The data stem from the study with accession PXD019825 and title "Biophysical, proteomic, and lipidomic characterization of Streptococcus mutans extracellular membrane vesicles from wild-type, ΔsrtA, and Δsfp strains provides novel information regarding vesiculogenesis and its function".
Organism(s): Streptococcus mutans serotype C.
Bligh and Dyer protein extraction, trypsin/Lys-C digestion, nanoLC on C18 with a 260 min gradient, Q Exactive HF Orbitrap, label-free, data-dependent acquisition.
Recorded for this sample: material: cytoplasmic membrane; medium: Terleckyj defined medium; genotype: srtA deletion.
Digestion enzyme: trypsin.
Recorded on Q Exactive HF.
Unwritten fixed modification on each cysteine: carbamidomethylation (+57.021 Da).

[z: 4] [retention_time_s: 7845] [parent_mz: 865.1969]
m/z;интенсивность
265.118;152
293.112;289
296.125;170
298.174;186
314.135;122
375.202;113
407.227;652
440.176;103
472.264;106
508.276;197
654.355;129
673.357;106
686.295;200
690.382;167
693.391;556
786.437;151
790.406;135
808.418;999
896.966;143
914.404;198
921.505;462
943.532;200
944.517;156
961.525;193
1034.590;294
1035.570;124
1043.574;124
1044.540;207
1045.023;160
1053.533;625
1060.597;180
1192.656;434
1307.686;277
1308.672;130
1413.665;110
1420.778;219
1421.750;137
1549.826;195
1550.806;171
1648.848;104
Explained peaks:
- y(3) +PYK, 407.227
- y(4) +T, 508.276
- y(6) +GK, 693.391
- y(7) +N[Deamidated], 808.418
- y(8) +L, 921.505
- y(9) +L, 1034.590
- y(11) +GT, 1192.656
- y(12) +D, 1307.686
- y(12)++, 654.355
- y(13) +L, 1420.778
- y(14) +E, 1549.826
- y(17)++ +GSV, 896.966
- y(20)++ +PSE, 1053.533
- b(6), 690.382
- b(9) +LTG, 961.525
- b(10) +V, 1060.597
- y(7)-H2O, 790.406
- y(20)-H2O++, 1044.540
- y(20)-NH3++, 1045.023
- b(3)-H2O, 298.174
- b(6)-NH3, 673.357
- b(7)-NH3, 786.437
- b(9)-H2O, 943.532
- b(9)-NH3, 944.517
- b(10)-NH3, 1043.574
- internal YE-CO, 265.118
- internal YE, 293.112
- internal EPS-H2O, 296.125
- internal EPS, 314.135
- internal LFN, 375.202
Candidates, best first: {"TTLFNLLTGVYEPSEGSVELDGTLLN[Deamidated]GKTPYK": 0.99}
Formula: C156H245N35O53
Cleavages seen: 15 of 31
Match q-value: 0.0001
Order not fixed by the main ion series: T1-L6, L7-G9, Y11-E12, P13-E15, G16-V18, G22-T23, G27-K28, P30-K32